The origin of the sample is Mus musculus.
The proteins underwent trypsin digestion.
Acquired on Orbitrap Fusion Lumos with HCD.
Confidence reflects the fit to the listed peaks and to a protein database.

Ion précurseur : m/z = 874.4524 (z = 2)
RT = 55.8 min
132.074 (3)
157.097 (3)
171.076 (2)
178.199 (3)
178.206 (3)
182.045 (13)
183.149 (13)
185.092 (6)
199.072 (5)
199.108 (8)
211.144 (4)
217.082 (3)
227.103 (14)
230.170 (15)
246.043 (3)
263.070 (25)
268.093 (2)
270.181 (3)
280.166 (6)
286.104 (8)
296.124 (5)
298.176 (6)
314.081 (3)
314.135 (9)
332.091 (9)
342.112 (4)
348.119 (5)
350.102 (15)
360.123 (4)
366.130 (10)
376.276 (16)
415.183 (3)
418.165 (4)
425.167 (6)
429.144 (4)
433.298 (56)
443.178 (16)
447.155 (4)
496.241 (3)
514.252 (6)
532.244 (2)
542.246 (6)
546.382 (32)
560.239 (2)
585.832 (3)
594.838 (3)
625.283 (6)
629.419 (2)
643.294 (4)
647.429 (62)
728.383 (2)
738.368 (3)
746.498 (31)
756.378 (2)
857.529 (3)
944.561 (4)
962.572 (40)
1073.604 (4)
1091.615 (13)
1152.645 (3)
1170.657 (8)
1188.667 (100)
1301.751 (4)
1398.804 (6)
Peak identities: 376.276 -> y1 +K[+229.1629], 433.298 -> y2 +G, 546.382 -> y3 +L, 647.429 -> y4 +T, 746.498 -> y5 +V, 962.572 -> y7 +SE, 1091.615 -> y8 +E, 1188.667 -> y9 +P, 594.838 -> y9 2+, 1301.751 -> y10 +L, 1398.804 -> y11 +P, 263.070 -> b2 +DM[+15.9949], 350.102 -> b3 +S, 447.155 -> b4 +P, 560.239 -> b5 +L, 629.419 -> y4-H2O, 857.529 -> y6-H2O, 944.561 -> y7-H2O, 1073.604 -> y8-H2O, 1170.657 -> y9-H2O, 585.832 -> y9-H2O 2+, 199.072 -> b2-CH4SO, 286.104 -> b3-CH4SO, 332.091 -> b3-H2O, 429.144 -> b4-H2O, 496.241 -> b5-CH4SO, 532.244 -> a5, 157.097 -> internal SP-CO, 183.149 -> internal PL-CO, 185.092 -> internal SP, 199.108 -> internal PE-CO, 211.144 -> internal PL, 217.082 -> internal ES, 227.103 -> internal PE, 280.166 -> internal SPL-H2O, 296.124 -> internal PES-H2O, 298.176 -> internal SPL, 314.135 -> internal PES, 443.178 -> internal PESE, 542.246 -> internal PESEV, 643.294 -> internal PESEVT, 230.170 -> whole tag
Best match: DM[+15.9949]SPLPESEVTLGK[+229.1629] [0.99]
Modifications: oxidation on M2 and a TMT 6/10/11-plex tag on K14; Calculated monoisotopic mass: 1746.8913 Da; Precursor mass error: -0.6 ppm; Matched intensity: 86%; Source protein: Microtubule-associated protein 4 (Map4, P27546); Observed mass: 1746.890 Da